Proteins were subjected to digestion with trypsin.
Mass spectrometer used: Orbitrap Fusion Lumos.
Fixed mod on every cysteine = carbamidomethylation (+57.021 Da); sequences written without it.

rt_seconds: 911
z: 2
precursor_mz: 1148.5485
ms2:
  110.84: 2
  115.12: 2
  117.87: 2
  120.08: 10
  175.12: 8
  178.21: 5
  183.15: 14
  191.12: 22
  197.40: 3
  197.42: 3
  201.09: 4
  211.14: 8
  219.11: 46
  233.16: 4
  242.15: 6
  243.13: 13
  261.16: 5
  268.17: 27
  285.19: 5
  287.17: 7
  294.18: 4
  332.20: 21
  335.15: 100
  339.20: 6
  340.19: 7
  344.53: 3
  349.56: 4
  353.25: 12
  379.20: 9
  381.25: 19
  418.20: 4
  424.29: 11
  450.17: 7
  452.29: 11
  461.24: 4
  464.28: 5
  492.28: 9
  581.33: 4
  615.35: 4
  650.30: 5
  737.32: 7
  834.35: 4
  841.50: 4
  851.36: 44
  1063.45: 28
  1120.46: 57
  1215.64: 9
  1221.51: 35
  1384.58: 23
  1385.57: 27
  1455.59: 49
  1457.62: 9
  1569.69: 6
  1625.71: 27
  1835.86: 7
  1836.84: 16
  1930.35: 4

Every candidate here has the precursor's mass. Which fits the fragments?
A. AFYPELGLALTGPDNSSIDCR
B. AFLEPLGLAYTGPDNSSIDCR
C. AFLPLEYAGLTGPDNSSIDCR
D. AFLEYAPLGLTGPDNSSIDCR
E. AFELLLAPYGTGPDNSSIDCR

Choose B, AFLEPLGLAYTGPDNSSIDCR.

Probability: 99%
What each peak is:
m/z 120.08: imm. F
m/z 175.12: y1
m/z 183.15: PL-CO internal
m/z 191.12: a2
m/z 211.14: PL internal
m/z 219.11: b2
m/z 233.16: FL-CO internal
m/z 242.15: GLA internal
m/z 243.13: LE internal
m/z 261.16: FL internal
m/z 268.17: PLG internal
m/z 332.20: b3
m/z 335.15: y2
m/z 340.19: LEP internal
m/z 381.25: PLGL internal
m/z 450.17: y3
m/z 452.29: PLGLA internal
m/z 461.24: b4
m/z 615.35: PLGLAY internal
m/z 650.30: y5
m/z 737.32: y6
m/z 834.35: y7-NH3
m/z 851.36: y7
m/z 1063.45: y9
m/z 1120.46: y10
m/z 1215.64: b12-H2O
m/z 1221.51: y11
m/z 1384.58: y12
m/z 1455.59: y13
m/z 1625.71: y15
m/z 1835.86: y17